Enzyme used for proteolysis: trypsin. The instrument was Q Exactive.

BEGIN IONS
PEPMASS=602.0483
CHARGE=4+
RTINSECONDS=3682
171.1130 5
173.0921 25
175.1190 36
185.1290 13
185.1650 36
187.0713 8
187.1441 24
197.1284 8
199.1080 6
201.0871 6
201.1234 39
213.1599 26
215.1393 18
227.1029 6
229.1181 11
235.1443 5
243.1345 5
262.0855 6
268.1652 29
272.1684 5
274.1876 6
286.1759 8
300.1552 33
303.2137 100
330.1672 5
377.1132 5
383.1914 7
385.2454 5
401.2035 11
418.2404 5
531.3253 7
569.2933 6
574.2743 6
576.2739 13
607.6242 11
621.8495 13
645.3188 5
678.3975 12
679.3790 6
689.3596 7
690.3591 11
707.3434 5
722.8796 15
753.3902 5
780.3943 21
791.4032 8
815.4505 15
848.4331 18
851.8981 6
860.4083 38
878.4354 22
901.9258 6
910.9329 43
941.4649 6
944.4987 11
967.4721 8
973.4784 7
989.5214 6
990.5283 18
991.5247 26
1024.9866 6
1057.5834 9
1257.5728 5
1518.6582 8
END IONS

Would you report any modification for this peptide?
Yes. Modification(s): carbamidomethylation on C8.

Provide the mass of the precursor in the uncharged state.
The value is 2404.164 Da, the product of (m/z − 1.00728) and 4.

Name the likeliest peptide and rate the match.
ATLADITC(cam)DSDGKIEHFIDKR (near certain, 99%)

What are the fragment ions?
| m/z | ion |
|---|---|
| 175.1190 | y1 |
| 303.2137 | y2 |
| 418.2404 | y3 |
| 531.3253 | y4 |
| 678.3975 | y5 |
| 815.4505 | y6 |
| 944.4987 | y7 |
| 1057.5834 | y8 |
| 621.8495 | y10++ |
| 722.8796 | y12++ |
| 780.3943 | y13++ |
| 860.4083 | y14++ |
| 910.9329 | y15++ |
| 607.6242 | y15+++ |
| 967.4721 | y16++ |
| 645.3188 | y16+++ |
| 1024.9866 | y17++ |
| 707.3434 | y18+++ |
| 173.0921 | b2 |
| 286.1759 | b3 |
| 851.8981 | y14-NH3++ |
| 901.9258 | y15-H2O++ |
| 268.1652 | b3-H2O |
| 185.1290 | internal LA |
| 187.0713 | internal AD |
| 187.1441 | internal TL-CO |
| 197.1284 | internal TL-H2O |
| 201.1234 | internal DI-CO |
| 215.1393 | internal TL |
| 229.1181 | internal DI |
| 243.1345 | internal IE |
| 262.0855 | internal TC(cam) |
| 300.1552 | internal LAD |
| 330.1672 | internal DIT |
| 377.1132 | internal TC(cam)D |
| 401.2035 | internal TLAD |
Likely also present: LVLSTSPFSPR, charge 2, m/z 602.34; its peaks: b2 213.1599, y6 690.3591, y7 791.4032, y8 878.4354, y9 991.5247